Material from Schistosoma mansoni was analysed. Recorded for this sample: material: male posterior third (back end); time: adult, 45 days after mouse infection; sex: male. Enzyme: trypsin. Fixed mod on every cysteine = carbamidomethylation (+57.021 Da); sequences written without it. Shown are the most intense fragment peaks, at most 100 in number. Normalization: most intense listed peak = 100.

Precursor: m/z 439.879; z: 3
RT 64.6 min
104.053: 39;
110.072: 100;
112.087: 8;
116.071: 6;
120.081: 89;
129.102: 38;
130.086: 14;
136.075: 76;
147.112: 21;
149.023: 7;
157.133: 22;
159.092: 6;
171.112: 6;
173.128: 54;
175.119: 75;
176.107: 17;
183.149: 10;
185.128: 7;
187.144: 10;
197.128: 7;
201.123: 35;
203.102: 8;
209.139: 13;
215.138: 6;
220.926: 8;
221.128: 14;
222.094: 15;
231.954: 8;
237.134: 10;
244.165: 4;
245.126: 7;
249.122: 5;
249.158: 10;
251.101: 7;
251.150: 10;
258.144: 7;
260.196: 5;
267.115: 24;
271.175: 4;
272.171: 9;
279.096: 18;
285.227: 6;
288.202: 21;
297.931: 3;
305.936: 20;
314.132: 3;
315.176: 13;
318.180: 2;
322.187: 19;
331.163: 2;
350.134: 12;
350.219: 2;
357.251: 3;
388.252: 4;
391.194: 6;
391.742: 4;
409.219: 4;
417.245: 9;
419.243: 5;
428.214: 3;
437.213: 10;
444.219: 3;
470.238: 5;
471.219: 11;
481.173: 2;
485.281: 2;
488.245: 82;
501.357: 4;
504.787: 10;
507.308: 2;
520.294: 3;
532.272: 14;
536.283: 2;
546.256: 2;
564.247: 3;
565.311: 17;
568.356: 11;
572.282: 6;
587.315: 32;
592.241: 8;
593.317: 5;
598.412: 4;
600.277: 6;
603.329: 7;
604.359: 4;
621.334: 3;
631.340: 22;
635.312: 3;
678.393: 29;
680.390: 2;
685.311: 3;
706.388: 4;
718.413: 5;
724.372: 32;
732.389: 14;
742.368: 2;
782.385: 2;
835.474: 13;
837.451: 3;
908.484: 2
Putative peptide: MYDALHVPTDR, confident
Mods: none; Formula: C57H88N16O18S; Calculated mass: 1316.6183 Da; Intensity explained: 40%; Bonds covered: 7 of 10; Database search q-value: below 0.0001; Species: Schistosoma mansoni; Order not fixed by the main ion series: M1-D3, T9-D10
Peak identities:
  104.053 immonium M
  110.072 immonium H
  112.087 immonium R-17
  136.075 immonium Y
  175.119 y(1)
  267.115 a(2)
  314.132 int(PTD)
  322.187 int(ALH)
  350.134 int(YDA)
  350.219 int(LHV)
  391.194 y(3)
  437.213 int(DALH)
  470.238 y(4)-18
  471.219 y(4)-17
  481.173 b(4)
  488.245 y(4)
  587.315 y(5)
  724.372 y(6)
  837.451 y(7)
  908.484 y(8)